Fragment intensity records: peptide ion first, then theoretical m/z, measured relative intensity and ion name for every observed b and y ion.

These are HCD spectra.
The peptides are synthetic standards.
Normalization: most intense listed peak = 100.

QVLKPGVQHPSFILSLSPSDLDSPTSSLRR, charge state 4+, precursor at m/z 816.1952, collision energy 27
175.119 [8] <y1>
228.134 [24] <b2>
341.218 [12] <b3>
452.254 [48] <y8^2>
494.290 [12] <b9^2>
566.309 [28] <y10^2>
659.867 [4] <b12^2>
715.865 [16] <y13^2>
759.069 [24] <y21^3>
759.381 [40] <y14^2>
772.951 [8] <b14^2>
804.755 [4] <y22^3>
815.923 [16] <y15^2>
850.515 [8] <b8>
859.439 [48] <y16^2>
903.501 [8] <y8>
915.981 [44] <y17^2>
931.823 [100] <y26^3>
972.523 [20] <y18^2>
974.521 [16] <y27^3>
987.573 [12] <b9>
1012.216 [24] <y28^3>
1046.058 [16] <y19^2>
1089.574 [12] <y20^2>
1138.100 [56] <y21^2>
1206.630 [4] <y22^2>

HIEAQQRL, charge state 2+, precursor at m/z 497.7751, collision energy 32
251.150 [28] <b2>
380.193 [3] <b3>
416.262 [2] <y3>
432.228 [2] <b7^2>
451.230 [2] <b4>
544.320 [3] <y4>
579.289 [2] <b5>
615.357 [18] <y5>
744.400 [100] <y6>
857.484 [44] <y7>

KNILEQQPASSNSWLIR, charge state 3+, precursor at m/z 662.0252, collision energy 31
175.119 [13] <y1>
288.203 [10] <y2>
299.682 [5] <b5^2>
356.229 [16] <b3>
363.711 [15] <b6^2>
401.287 [14] <y3>
427.740 [11] <b7^2>
469.313 [28] <b4>
476.267 [4] <b8^2>
565.801 [37] <y10^2>
587.366 [15] <y4>
598.356 [36] <b5>
674.398 [23] <y5>
726.414 [27] <b6>
788.441 [21] <y6>
854.473 [53] <b7>
875.473 [38] <y7>
962.505 [100] <y8>
1022.563 [4] <b9>
1033.542 [26] <y9>
1109.595 [1] <b10>
1130.595 [84] <y10>

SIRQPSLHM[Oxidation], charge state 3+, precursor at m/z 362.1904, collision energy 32
166.053 [65] <y1>
179.116 [6] <b3^2>
201.123 [17] <b2>
243.145 [8] <b4^2>
291.672 [3] <b5^2>
300.644 [22] <y5^2>
303.112 [100] <y2>
357.224 [95] <b3>
416.196 [27] <y3>
442.724 [36] <y7^2>
485.283 [59] <b4>
499.266 [8] <y8^2>
503.228 [40] <y4>
582.336 [72] <b5>
600.281 [21] <y5>
782.452 [4] <b7>

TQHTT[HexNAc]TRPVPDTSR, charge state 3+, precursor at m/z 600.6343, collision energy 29
175.119 [4] <y1>
230.114 [21] <b2>
288.143 [1] <y5^2>
363.199 [29] <y3>
367.172 [12] <b3>
468.220 [1] <b4>
514.778 [1] <y9^2>
515.252 [5] <b7^2>
575.278 [5] <y5>
666.841 [10] <y10^2>
717.365 [38] <y11^2>
771.400 [6] <y7>
785.895 [100] <y12^2>

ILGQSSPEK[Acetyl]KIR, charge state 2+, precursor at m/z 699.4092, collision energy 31
175.119 [16] <y1>
227.175 [36] <b2>
284.197 [4] <b3>
288.203 [3] <y2>
406.753 [4] <y6^2>
412.255 [3] <b4>
416.298 [4] <y3>
450.269 [6] <y7^2>
493.785 [11] <y8^2>
557.814 [8] <y9^2>
586.320 [79] <b6>
642.867 [59] <y11^2>
812.499 [70] <y6>
899.531 [48] <y7>
986.563 [88] <y8>
1114.621 [9] <y9>
1171.643 [100] <y10>
1284.727 [4] <y11>

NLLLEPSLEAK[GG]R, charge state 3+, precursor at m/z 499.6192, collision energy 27
175.119 [4] <y1>
228.134 [26] <b2>
244.651 [1] <y3^2>
341.218 [20] <b3>
365.714 [4] <y5^2>
417.257 [6] <y2>
454.302 [5] <b4>
457.756 [100] <y7^2>
488.294 [23] <y3>
522.278 [10] <y8^2>
578.820 [7] <y9^2>
583.345 [8] <b5>
617.337 [34] <y4>
635.362 [15] <y10^2>
691.904 [1] <y11^2>
730.421 [11] <y5>
767.430 [3] <b7>
817.453 [8] <y6>
914.505 [43] <y7>
1043.548 [7] <y8>

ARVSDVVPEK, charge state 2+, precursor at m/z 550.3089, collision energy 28
147.113 [11] <y1>
276.155 [3] <y2>
373.208 [74] <y3>
529.273 [17] <b5>
571.345 [6] <y5>
628.341 [17] <b6>
727.410 [100] <b7>
953.505 [17] <b9>

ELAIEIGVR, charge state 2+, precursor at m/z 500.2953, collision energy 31
175.119 [8] <y1>
243.134 [26] <b2>
274.187 [2] <y2>
314.171 [16] <b3>
331.209 [27] <y3>
343.713 [3] <y6^2>
427.255 [3] <b4>
444.293 [43] <y4>
573.336 [100] <y5>
686.420 [42] <y6>
757.457 [78] <y7>
870.541 [2] <y8>

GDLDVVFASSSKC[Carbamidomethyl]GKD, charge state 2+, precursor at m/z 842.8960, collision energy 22
134.045 [2] <y1>
262.140 [5] <y2>
286.140 [6] <b3>
319.161 [11] <y3>
401.167 [39] <b4>
479.192 [18] <y4>
500.235 [67] <b5>
593.282 [12] <y11^2>
599.304 [51] <b6>
607.287 [11] <y5>
642.816 [29] <y12^2>
694.319 [12] <y6>
700.330 [17] <y13^2>
712.330 [4] <b14^2>
746.372 [20] <b7>
756.872 [53] <y14^2>
776.377 [44] <b15^2>
781.351 [23] <y7>
814.385 [15] <y15^2>
817.409 [23] <b8>
868.383 [53] <y8>
904.441 [8] <b9>
939.420 [52] <y9>
1086.488 [100] <y10>
1185.557 [53] <y11>
1206.600 [7] <b12>
1284.625 [7] <y12>
1366.631 [8] <b13>
1423.652 [4] <b14>